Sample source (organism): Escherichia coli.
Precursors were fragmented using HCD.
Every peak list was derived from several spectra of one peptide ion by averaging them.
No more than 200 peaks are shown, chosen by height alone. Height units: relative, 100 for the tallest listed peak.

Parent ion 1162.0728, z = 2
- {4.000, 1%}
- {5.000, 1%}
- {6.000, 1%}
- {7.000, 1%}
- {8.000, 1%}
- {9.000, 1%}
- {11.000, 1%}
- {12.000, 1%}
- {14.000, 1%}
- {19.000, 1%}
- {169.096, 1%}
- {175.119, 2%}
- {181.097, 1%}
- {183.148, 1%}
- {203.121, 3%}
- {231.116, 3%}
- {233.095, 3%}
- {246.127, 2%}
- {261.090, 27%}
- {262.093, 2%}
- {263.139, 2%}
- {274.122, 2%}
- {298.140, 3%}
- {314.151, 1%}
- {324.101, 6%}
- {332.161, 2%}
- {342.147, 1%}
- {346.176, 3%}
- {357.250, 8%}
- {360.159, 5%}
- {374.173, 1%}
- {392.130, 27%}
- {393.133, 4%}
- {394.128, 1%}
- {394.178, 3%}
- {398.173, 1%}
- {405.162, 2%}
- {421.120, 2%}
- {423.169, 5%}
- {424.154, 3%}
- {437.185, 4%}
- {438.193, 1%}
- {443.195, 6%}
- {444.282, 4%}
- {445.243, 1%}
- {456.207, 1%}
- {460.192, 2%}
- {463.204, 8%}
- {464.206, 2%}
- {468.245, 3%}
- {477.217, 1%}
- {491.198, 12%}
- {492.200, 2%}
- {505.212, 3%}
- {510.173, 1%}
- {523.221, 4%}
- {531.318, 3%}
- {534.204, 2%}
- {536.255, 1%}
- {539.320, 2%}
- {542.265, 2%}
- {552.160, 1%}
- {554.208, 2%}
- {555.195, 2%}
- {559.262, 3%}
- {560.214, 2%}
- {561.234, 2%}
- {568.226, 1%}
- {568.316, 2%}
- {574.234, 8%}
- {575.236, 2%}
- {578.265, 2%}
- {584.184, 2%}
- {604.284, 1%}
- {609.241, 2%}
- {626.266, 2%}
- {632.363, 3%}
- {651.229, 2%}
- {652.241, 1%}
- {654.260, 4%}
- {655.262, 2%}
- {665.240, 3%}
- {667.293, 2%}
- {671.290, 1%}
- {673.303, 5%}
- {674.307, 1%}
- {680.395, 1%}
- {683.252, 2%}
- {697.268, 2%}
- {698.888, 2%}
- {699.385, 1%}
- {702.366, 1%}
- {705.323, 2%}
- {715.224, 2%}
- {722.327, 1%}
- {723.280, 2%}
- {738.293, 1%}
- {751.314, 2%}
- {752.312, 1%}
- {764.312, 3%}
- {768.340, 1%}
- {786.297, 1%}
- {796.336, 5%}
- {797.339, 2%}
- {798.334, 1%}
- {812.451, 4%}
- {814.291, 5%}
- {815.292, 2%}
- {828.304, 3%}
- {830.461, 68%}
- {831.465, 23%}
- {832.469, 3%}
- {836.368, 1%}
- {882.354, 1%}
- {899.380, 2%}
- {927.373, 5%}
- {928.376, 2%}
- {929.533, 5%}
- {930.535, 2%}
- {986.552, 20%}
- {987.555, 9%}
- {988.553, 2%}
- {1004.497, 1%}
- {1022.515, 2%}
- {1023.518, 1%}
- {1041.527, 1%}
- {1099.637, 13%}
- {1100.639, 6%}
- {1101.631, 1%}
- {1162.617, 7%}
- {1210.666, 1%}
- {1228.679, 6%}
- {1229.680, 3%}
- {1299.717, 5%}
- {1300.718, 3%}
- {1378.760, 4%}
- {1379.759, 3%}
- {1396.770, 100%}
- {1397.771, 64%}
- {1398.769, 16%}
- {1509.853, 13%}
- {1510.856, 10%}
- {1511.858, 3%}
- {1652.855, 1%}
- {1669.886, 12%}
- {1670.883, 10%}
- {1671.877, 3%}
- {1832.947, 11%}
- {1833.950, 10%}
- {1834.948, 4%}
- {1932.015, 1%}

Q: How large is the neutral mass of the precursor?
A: The neutral mass is 2322.131 Da, from (m/z − 1.00728) × 2.

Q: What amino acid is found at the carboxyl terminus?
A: K, lysine.

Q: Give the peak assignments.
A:
| m/z | ion |
|---|---|
| 169.096 | int. PA |
| 203.121 | int. MV-CO |
| 231.116 | int. MV |
| 233.095 | a2 |
| 246.127 | int. C(+57.02)L-CO |
| 261.090 | b2 |
| 262.093 | b2 iso1 |
| 263.139 | int. VY |
| 274.122 | int. C(+57.02)L |
| 298.140 | int. PAE |
| 324.101 | int. YC(+57.02) |
| 342.147 | int. EMV-H2O |
| 357.250 | y3 |
| 360.159 | int. EMV |
| 392.130 | b3 |
| 393.133 | b3 iso1 |
| 394.178 | int. MVY |
| 423.169 | int. VYC(+57.02) |
| 437.185 | int. YC(+57.02)L |
| 438.193 | int. YC(+57.02)L iso1 |
| 444.282 | y4 |
| 463.204 | a4 |
| 464.206 | a4 iso1 |
| 468.245 | int. PAELG |
| 491.198 | b4 |
| 492.200 | b4 iso1 |
| 523.221 | int. EMVY |
| 531.318 | y5 |
| 536.255 | int. VYC(+57.02)L |
| 554.208 | int. MVYC(+57.02) |
| 626.266 | a5 |
| 632.363 | y6 |
| 654.260 | b5 |
| 655.262 | b5 iso1 |
| 698.888 | y14++ |
| 699.385 | y14++ iso1 |
| 786.297 | a6 |
| 812.451 | y8-H2O |
| 814.291 | b6 |
| 815.292 | b6 iso1 |
| 830.461 | y8 |
| 831.465 | y8 iso1 |
| 832.469 | y8 iso2 |
| 899.380 | a7 |
| 927.373 | b7 |
| 928.376 | b7 iso1 |
| 929.533 | y9 |
| 930.535 | y9 iso1 |
| 986.552 | y10 |
| 987.555 | y10 iso1 |
| 988.553 | y10 iso2 |
| 1099.637 | y11 |
| 1100.639 | y11 iso1 |
| 1101.631 | y11 iso2 |
| 1210.666 | y12-H2O |
| 1228.679 | y12 |
| 1229.680 | y12 iso1 |
| 1299.717 | y13 |
| 1300.718 | y13 iso1 |
| 1378.760 | y14-H2O |
| 1379.759 | y14-H2O iso1 |
| 1396.770 | y14 |
| 1397.771 | y14 iso1 |
| 1398.769 | y14 iso2 |
| 1509.853 | y15 |
| 1510.856 | y15 iso1 |
| 1511.858 | y15 iso2 |
| 1652.855 | y16-NH3 |
| 1669.886 | y16 |
| 1670.883 | y16 iso1 |
| 1671.877 | y16 iso2 |
| 1832.947 | y17 |
| 1833.950 | y17 iso1 |
| 1834.948 | y17 iso2 |
| 1932.015 | y18 |

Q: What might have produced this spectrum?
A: MEMVYC(+57.02)LPAELGVPTTSSPLK
Match confidence: 99%

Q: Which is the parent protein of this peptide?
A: Arginine repressor (argR, P0A6D0), residues 63 to 83.

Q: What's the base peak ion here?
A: The peak at m/z 1396.770 is assigned to y14, which represents the last 14 residues (PAELGVPTTSSPLK), charge 1+.

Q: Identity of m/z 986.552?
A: That peak, m/z 986.552, is y10: the last 10 residues (GVPTTSSPLK), charge 1+.